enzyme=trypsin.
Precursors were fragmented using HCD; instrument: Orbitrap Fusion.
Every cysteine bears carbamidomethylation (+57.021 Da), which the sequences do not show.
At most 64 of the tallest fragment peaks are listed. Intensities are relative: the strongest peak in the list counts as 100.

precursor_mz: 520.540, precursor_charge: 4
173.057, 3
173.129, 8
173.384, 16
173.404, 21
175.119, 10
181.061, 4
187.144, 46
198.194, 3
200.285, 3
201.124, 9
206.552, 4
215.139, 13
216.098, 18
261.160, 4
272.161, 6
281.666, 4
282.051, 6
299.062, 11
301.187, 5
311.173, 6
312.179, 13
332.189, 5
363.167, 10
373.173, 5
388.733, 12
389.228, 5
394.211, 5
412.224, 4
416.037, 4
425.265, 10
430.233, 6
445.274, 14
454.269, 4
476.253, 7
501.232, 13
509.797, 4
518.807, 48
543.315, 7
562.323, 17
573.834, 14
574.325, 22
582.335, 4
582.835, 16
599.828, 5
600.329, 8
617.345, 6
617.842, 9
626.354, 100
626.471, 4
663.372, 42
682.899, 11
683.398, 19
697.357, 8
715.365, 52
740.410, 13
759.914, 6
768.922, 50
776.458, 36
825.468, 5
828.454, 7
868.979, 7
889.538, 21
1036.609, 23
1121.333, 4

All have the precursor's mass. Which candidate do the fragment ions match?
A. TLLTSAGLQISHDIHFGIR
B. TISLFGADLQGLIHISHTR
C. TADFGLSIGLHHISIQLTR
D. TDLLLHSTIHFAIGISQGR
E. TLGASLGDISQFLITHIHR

Best fit: E
Matching b and y ions: 2 for A, 3 for B, 1 for C, 3 for D and 27 for E.

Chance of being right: 99%
Annotated peaks: GD internal (173.057), SL-CO internal (173.129), y1 (175.119), a2 (187.144), SL internal (201.124), b2 (215.139), SQ internal (216.098), FL internal (261.160), b3 (272.161), y4²⁺ (281.666), y2 (312.179), y5²⁺ (332.189), SQF internal (363.167), SLGD internal (373.173), y6²⁺ (388.733), b5-H2O (412.224), y3 (425.265), b5 (430.233), y7²⁺ (445.274), ISQF internal (476.253), y8-H2O²⁺ (509.797), y8²⁺ (518.807), b6 (543.315), y4 (562.323), y9-H2O²⁺ (573.834), y9-NH3²⁺ (574.325), b7-H2O (582.335), y9²⁺ (582.835), b7 (600.329), y10-H2O²⁺ (617.345), y10-NH3²⁺ (617.842), y10²⁺ (626.354), y5 (663.372), y11²⁺ (682.899), b8-H2O (697.357), b8 (715.365), y12²⁺ (740.410), y13-H2O²⁺ (759.914), y13²⁺ (768.922), y6 (776.458), y14²⁺ (825.468), b9 (828.454), y15²⁺ (868.979), y7 (889.538), y8 (1036.609)